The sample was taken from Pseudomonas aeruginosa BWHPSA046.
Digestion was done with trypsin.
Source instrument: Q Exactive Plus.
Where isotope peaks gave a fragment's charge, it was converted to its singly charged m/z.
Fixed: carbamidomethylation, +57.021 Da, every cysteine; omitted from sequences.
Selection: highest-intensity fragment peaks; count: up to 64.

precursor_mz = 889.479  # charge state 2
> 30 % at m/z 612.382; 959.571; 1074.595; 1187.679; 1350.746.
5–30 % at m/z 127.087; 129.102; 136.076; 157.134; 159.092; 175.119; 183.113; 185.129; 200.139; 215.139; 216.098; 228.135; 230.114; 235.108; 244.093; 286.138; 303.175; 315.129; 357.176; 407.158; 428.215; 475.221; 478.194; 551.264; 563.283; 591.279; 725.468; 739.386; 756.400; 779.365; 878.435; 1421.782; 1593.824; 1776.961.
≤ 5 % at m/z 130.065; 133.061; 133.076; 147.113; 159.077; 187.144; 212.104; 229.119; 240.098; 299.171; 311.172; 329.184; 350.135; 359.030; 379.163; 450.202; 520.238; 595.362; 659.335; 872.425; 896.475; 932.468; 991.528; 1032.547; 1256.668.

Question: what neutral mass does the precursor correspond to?
Subtract 1.00728 from the m/z and multiply the result by 2: 1776.943 Da.

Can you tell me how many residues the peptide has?
A total of 16 residues.

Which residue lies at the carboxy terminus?
Arginine, symbol R.

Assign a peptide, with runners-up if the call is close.
AIGDAYIDAYLPIVQR
Conf.: near certain

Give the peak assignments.
136.076: imm Y
157.134: a2
175.119: y1
185.129: b2
200.139: internal-VQ-CO
228.135: internal-VQ
229.119: internal-ID
235.108: internal-AY
244.093: internal-GDA
286.138: internal-IGD
303.175: y2
329.184: a4
350.135: internal-DAY
357.176: b4
407.158: internal-GDAY
428.215: b5
563.283: a6
591.279: b6
595.362: y5-NH3
612.382: y5
725.468: y6
872.425: b9-H2O
959.571: y8
1074.595: y9
1187.679: y10
1350.746: y11
1421.782: y12
1593.824: y14

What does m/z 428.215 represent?
The signal at m/z 428.215 corresponds to b5, namely the first 5 residues (AIGDA), charge 1+.

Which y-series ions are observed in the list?
y1, y2, y5, y6, y8, y9, y10, y11, y12 and y14.

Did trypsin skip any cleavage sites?
Zero.

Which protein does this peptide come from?
Oxygen-dependent coproporphyrinogen-III oxidase (hemF, P43898), residues 205 to 220.